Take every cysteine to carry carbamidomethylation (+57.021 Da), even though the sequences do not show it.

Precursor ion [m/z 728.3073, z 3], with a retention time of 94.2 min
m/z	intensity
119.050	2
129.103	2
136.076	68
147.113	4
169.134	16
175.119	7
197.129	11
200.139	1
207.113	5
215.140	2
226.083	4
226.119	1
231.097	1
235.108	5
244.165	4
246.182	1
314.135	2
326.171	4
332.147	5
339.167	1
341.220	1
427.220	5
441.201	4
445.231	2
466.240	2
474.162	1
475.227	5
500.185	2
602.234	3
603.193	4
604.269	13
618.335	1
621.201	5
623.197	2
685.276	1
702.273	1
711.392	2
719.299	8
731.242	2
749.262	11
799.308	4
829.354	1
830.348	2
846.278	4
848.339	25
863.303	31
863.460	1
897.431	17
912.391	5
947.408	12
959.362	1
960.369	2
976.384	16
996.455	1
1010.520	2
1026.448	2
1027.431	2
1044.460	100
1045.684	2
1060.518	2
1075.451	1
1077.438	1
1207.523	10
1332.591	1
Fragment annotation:
175.119	y1
475.227	y4
604.269	y5
719.299	y6
848.339	y7
947.408	y8
1044.460	y9
1207.523	y10
621.201	b5
749.262	b6
863.303	b7
976.384	b8
702.273	y6-NH3
1026.448	y9-H2O
1027.431	y9-NH3
603.193	b5-H2O
731.242	b6-H2O
799.308	b7-CH4SO
846.278	b7-NH3
912.391	b8-CH4SO
959.362	b8-NH3
1075.451	b9-CH4SO
169.134	int. PV-CO
197.129	int. PV
326.171	int. PVE
441.201	int. PVED
474.162	int. PCSE
136.076	imm. Y
Best hit: M(+15.99)PCSEQNLYPVEDENGER [99%]
Formula: C88H135N25O36S2 | Calculated monoisotopic mass: 2181.8943 Da | Precursor error: +2.6 ppm | Taxon: Homo sapiens | Order not fixed by the main ion series: M1-E5, N15-E17

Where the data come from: Organism(s): Homo sapiens. Recorded for this sample: strain: HEK293T; material: cells; method: Q Exactive, data-dependent MS/MS. The peptides come from proteins digested with trypsin. Precursors were fragmented using HCD.